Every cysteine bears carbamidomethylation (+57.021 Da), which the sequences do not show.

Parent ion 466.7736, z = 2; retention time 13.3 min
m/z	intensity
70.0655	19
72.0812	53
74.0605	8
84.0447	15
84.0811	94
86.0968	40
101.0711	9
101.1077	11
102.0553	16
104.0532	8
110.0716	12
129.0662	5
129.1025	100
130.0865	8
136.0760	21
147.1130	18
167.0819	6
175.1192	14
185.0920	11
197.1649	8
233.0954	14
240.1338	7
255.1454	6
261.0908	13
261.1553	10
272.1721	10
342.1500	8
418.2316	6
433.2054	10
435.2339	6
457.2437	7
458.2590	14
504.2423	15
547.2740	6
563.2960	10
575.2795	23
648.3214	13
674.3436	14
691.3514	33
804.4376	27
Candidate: KLQQYPR
Posterior probability: 0.99
PTMs: none
Elemental formula: C42H69N13O11
Theoretical neutral mass: 931.5240 Da
Explained intensity: 45%
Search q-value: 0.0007
Taxon: Mus musculus
Neutral mass: 931.533 Da
Order taken from the database: none
Annotated peaks: 84.0811 = immonium K-NH3, 86.0968 = immonium L/I, 691.3514 = y5, 804.4376 = y6, 136.0760 = immonium Y, 70.0655 = immonium P, 84.0447 = immonium Q-NH3, 175.1192 = y1, 458.2590 = prec-NH3 2+, 101.1077 = a1, 272.1721 = y2, 563.2960 = y4, 101.0711 = immonium Q, 435.2339 = y3, 255.1454 = y2-NH3

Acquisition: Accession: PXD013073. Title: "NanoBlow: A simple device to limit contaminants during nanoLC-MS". The material is from Mus musculus. Sample conditions: material: brain tryptic digest; dose: 100 ng peptide injected. Protein digestion was performed with trypsin. Fragmentation by HCD; spectra measured on Q Exactive.